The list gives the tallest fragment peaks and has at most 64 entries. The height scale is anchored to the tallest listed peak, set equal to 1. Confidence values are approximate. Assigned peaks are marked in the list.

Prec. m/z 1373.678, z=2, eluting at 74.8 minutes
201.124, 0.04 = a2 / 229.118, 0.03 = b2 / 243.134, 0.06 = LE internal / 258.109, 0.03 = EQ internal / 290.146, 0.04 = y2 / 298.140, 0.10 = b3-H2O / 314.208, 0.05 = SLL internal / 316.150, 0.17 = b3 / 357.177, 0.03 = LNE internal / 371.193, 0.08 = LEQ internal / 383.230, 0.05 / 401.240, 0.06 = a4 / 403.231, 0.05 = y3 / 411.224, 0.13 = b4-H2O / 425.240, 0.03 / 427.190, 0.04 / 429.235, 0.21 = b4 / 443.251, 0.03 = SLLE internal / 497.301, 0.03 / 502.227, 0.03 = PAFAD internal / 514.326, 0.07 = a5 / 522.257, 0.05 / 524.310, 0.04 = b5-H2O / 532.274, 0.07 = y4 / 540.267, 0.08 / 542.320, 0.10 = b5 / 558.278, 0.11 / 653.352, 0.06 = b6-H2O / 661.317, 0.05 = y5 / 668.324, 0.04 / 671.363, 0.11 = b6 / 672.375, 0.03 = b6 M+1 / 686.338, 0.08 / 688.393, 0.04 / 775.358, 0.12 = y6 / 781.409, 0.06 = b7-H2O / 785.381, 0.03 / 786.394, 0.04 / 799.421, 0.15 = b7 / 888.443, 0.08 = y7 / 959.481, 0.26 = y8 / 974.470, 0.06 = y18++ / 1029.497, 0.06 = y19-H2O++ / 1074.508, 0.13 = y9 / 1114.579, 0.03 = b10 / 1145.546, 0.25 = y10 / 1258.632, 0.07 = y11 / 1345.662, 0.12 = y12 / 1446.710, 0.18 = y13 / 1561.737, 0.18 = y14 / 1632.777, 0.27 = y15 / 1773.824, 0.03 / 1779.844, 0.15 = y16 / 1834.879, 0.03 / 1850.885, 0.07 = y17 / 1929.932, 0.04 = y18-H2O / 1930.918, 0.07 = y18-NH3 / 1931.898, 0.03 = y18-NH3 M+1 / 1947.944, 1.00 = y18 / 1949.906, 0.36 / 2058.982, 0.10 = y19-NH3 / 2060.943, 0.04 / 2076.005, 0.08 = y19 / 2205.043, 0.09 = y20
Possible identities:
#1 LDSLLEQPAFADTSIADALNEELDR: high
PTMs: none | Formula: C118H188N30O45 | Theoretical neutral mass: 2745.3345 Da | Explained intensity: 83% | Cleavages seen: 22 of 24 | From protein: Regulator of nucleoside diphosphate kinase (rnk, A0A6L9JLE4) | Protein positions: 16-40 | Neutral mass: 2745.341 Da

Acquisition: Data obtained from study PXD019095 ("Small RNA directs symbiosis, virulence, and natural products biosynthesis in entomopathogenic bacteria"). The sample is from Photorhabdus laumondii. Proteins were proteolysed with trypsin. Acquisition instrument: Q Exactive.